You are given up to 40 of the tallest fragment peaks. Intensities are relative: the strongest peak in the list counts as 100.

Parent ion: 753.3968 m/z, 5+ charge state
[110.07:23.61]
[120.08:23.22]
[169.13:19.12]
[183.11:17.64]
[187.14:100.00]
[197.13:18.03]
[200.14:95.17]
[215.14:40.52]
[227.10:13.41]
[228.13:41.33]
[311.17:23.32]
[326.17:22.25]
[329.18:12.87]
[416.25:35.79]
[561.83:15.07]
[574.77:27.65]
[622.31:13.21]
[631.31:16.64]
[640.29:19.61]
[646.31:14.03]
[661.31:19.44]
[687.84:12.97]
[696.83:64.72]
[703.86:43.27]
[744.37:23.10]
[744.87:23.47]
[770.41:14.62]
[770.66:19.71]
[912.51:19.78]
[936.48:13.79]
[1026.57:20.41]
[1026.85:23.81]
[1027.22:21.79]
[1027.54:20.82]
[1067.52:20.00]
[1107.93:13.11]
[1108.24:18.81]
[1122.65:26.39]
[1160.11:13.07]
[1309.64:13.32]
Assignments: y8 at 912.51; y10 at 1122.65; y10++ at 561.83; b2 at 228.13; b3 at 329.18; b3-H2O at 311.17; a2 at 200.14; H immonium at 110.07; F immonium at 120.08
Candidate: NLTIEDPVEALHLGTLMAAHGYFFPISDHVLTLK, possible
Observed mass: 3761.948 Da
Probable co-eluting peptide: VPELMEMFLPATK/2 at m/z 753.39, with b2 at 197.13; b3 at 326.17; y4 at 416.25; y8 at 936.48; y9 at 1067.52; y11 at 1309.64

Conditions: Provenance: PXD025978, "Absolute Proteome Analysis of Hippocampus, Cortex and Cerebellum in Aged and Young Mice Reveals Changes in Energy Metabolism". Sample source (organism): Mus musculus. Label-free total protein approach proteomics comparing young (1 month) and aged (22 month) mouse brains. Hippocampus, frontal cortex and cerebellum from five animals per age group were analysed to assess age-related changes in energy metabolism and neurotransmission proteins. Sample details: strain: C57BL/10J; extract: SDS lysate, MED FASP LysC and trypsin digest. Digest: trypsin. MS instrument: Q Exactive HF | fragmentation: HCD.